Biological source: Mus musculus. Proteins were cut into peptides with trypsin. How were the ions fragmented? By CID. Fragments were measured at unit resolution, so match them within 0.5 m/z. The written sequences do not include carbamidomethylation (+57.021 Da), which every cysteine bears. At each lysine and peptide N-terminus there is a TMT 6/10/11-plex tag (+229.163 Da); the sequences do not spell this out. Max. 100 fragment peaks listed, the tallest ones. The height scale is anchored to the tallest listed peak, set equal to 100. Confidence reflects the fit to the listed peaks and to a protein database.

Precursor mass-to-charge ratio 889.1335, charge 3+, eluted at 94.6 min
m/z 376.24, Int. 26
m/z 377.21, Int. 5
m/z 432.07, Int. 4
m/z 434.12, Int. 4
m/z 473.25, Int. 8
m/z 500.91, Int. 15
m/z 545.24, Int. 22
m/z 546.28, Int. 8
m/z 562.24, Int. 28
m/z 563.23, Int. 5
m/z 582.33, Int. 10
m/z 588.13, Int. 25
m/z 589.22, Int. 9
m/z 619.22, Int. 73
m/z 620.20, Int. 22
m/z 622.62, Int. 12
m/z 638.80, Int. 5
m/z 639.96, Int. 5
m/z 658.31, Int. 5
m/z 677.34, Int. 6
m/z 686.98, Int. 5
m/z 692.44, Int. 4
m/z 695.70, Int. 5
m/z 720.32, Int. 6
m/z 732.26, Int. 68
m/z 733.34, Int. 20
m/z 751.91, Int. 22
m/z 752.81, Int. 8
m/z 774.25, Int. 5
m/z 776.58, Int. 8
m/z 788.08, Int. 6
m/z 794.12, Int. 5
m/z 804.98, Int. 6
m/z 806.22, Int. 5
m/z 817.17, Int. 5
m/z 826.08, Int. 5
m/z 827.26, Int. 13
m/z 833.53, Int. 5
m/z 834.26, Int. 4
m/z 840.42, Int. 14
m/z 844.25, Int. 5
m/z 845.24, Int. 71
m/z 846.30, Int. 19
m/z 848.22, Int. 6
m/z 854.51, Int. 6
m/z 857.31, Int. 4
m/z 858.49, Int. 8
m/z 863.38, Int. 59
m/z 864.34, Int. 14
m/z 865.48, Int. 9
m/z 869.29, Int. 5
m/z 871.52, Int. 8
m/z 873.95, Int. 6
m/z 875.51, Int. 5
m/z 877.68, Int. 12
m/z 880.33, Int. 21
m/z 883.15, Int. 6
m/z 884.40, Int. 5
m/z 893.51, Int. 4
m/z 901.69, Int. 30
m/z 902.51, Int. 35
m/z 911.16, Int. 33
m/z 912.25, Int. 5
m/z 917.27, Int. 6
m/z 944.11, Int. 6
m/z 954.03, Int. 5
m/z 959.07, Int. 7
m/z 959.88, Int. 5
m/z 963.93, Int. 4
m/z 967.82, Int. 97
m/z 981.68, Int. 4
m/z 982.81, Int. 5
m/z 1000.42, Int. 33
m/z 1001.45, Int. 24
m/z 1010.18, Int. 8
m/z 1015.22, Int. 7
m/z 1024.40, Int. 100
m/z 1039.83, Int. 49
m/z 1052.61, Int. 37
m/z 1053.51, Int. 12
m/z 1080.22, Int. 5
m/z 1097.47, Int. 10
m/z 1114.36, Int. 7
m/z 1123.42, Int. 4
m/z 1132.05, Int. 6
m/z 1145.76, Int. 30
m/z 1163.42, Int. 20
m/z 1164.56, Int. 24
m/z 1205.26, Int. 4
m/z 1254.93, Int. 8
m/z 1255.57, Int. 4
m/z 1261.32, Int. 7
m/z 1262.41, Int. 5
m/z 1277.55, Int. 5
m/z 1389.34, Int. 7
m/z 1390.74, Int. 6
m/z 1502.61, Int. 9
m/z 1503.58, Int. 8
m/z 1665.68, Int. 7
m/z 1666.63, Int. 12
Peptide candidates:
#1 NEDGSIPATFQIYHMIGWK	almost certain
Modifications: only the fixed ones | Chemical formula: C117[13C]8H187N27[15N]2O33S | Theoretical neutral mass: 2664.3776 Da | Mass error: +0.4 ppm | Intensity explained: 68% | Backbone bonds with an ion: 10 of 18 | Protein match: Arginine-hydroxylase NDUFAF5, mitochondrial (Ndufaf5, A2APY7) | Organism: Mus musculus | Neutral mass: 2664.379 Da | Residues whose order the peaks leave open: N1-E2, G4-I6, P7-T9, F10-I12, M15-I16
What each peak is: 1024.40 is b_16++, 967.82 is b_15++ or y_14++, 619.22 is y_3, 845.24 is b_6, 732.26 is y_4 or b_5, 863.38 is y_5, 1039.83 is y_16++, 1052.61 is b_17++, 911.16 is y_13++, 1000.42 is y_6, 901.69 is b_14++, 1145.76 is b_18++, 562.24 is y_2, 376.24 is y_1, 588.13 is b_3, 1001.45 is y_6 isotope, 751.91 is b_12++, 545.24 is y_2-NH3, 620.20 is y_3 isotope, 1163.42 is y_7, 500.91 is y_6++, 864.34 is y_5 isotope, 827.26 is b_6-H2O or y_11++, 1097.47 is y_17++, 582.33 is y_7++, 589.22 is b_3 isotope, 1502.61 is b_12, 546.28 is y_2-NH3 isotope, 1503.58 is b_12 isotope, 776.58 is y_10++, 473.25 is b_2, 1114.36 is b_9, 1665.68 is b_13, 377.21 is y_1 isotope, 563.23 is y_2 isotope, 432.07 is y_5++